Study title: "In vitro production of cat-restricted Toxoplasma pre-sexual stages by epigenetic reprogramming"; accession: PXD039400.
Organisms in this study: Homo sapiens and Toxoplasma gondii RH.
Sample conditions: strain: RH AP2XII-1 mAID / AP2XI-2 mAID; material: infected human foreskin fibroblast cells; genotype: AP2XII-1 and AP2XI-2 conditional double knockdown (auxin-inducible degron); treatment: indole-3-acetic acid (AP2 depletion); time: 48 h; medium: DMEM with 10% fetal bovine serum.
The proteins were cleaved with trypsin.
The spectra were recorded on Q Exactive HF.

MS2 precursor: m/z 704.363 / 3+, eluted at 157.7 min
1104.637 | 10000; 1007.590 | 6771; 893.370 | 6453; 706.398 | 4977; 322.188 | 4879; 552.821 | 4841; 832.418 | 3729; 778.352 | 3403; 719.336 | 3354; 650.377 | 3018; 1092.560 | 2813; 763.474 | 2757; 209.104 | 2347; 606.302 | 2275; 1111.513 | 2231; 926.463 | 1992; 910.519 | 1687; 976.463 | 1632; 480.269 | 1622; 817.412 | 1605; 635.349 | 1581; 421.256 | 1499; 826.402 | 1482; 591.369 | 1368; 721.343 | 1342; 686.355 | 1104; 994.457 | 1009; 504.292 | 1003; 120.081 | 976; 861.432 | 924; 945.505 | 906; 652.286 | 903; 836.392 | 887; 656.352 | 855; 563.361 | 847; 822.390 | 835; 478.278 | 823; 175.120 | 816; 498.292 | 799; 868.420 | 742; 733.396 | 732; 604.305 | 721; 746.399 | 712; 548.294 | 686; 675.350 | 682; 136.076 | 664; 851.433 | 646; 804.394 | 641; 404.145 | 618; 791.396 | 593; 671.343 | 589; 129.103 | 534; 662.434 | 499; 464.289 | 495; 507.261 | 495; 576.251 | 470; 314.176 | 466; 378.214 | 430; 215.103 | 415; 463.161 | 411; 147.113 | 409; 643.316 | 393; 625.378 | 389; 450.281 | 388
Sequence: VGNASYGDGSVPPFLGLPHAR
Estimated confidence: 90%
Mods: none; Molecular formula: C95H143N27O28; Monoisotopic mass: 2110.0596 Da; Organism: Toxoplasma gondii; Measured neutral mass: 2110.067 Da
Ion assignments: y1+ 175.12; y4+ 480.27; y6+ 650.38; y8+ 910.52; y9+ 1007.59; y9++ 504.29; y10+ 1104.64; y10++ 552.82; y20+++ 671.34; a2+ 129.10; F immonium 120.08; Y immonium 136.08